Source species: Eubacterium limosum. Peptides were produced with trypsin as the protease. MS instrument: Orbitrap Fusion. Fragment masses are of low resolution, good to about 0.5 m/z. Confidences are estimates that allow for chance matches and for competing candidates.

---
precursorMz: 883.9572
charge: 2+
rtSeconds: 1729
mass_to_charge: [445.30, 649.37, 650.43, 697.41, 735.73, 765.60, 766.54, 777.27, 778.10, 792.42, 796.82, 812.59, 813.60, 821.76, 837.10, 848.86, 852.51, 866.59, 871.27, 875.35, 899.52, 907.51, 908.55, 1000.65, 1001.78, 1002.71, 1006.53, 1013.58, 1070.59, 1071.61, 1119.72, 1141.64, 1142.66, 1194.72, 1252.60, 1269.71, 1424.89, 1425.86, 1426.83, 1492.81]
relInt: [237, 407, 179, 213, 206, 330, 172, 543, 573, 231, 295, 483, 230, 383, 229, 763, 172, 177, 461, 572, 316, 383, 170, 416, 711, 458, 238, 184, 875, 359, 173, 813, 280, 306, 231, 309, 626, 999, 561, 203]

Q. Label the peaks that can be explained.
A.
y4: 445.30
y6: 649.37
y7: 812.59
y8: 899.52
y9: 1013.58
y10: 1070.59
y11: 1141.64
y12: 1269.71
y15++: 778.10
b7: 697.41
b15: 1492.81
y12-NH3: 1252.60
prec-H2O++: 875.35
y6 iso1: 650.43
y7 iso1: 813.60
y10 iso1: 1071.61
y11 iso1: 1142.66

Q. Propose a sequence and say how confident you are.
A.
1. LVGDLQAGNSYGFAVQK: confident, 99%

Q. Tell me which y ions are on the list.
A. y4, y6, y7, y8, y9, y10, y11, y12 and y15.